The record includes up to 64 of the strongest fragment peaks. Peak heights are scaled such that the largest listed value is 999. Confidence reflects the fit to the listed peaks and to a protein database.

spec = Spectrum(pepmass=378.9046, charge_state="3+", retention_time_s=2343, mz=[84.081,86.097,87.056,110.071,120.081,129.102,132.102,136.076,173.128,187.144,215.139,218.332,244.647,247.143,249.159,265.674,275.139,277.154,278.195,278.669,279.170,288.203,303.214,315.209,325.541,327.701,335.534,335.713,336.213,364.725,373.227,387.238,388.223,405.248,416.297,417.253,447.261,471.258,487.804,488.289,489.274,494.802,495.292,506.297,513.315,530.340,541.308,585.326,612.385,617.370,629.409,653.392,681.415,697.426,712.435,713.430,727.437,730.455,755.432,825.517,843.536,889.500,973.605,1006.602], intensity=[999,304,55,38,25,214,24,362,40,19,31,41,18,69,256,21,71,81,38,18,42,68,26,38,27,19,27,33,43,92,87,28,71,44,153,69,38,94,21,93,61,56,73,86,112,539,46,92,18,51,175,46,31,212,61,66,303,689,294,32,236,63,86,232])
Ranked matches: {"KYLTVNKRL": "firm"}
Mods: none
Chemical formula: C52H91N15O13
Error: -0.1 ppm
Matched intensity: 69%
Backbone bonds with an ion: 8 of 8
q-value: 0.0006
Measured neutral mass: 1133.692 Da
Peak annotations: y1 (132.102), y2 (288.203), y3 (416.297), y4 (530.340), y4^2 (265.674), y5 (629.409), y5^2 (315.209), y6 (730.455), y7 (843.536), y8 (1006.602), b3 (405.248), b4 (506.297), y4-NH3 (513.315), y5-NH3 (612.385), y6-NH3 (713.430), y8-H2O^2 (494.802), y8-NH3^2 (495.292), b2-NH3 (275.139), b3-H2O (387.238), b3-NH3 (388.223), b4-H2O (488.289), b4-NH3 (489.274), b4-H2O^2 (244.647), prec-NH3^3 (373.227), int LT-CO (187.144), int LT (215.139), int YL-CO (249.159), int YL (277.154), imm. K-NH3 (84.081), imm. L/I (86.097), imm. N (87.056), imm. Y (136.076)

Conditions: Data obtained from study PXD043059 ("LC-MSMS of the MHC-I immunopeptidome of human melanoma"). Taxonomy: Homo sapiens. Sample details: extract: MHC class I immunoprecipitated peptides. The peptides were not produced by a protease digestion step. For these measurements the instrument was orbitrap.